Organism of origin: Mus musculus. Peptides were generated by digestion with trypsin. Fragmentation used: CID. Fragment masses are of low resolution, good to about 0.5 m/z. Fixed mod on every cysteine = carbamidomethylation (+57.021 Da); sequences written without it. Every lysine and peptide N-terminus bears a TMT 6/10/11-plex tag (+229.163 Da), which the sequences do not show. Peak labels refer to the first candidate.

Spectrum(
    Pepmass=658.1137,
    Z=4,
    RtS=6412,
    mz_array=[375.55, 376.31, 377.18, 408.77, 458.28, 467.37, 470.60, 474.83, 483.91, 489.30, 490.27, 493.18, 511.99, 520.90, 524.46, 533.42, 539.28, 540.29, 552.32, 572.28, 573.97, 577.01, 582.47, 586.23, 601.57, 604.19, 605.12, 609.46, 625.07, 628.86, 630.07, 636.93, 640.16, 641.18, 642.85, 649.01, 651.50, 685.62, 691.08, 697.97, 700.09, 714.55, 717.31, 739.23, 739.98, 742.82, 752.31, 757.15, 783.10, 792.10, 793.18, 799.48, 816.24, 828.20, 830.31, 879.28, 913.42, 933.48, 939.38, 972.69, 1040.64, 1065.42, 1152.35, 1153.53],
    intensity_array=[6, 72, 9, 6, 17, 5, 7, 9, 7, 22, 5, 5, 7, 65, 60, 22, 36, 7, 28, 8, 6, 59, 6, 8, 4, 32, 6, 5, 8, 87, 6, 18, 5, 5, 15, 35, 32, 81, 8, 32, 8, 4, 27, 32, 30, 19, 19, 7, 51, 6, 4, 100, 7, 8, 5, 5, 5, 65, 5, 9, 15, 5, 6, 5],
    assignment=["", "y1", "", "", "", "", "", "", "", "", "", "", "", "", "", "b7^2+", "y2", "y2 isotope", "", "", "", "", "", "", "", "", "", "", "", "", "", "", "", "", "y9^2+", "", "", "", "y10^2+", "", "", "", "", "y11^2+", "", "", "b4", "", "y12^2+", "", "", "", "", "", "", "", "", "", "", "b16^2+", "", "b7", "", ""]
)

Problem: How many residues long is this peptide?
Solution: 19 residues long.

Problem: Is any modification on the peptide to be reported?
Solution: No, none.

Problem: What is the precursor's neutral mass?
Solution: 2628.426 Da, i.e. (m/z − 1.00728) × 4.

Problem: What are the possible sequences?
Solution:
1. FPDYLTVSPPIGDLQAFYK - confident, 99%

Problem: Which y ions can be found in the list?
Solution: y1, y2, y9, y10, y11 and y12.

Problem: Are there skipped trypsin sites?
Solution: Count: 0.

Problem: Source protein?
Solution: Arginine--tRNA ligase, cytoplasmic (Rars1, Q9D0I9), residues 256 to 274.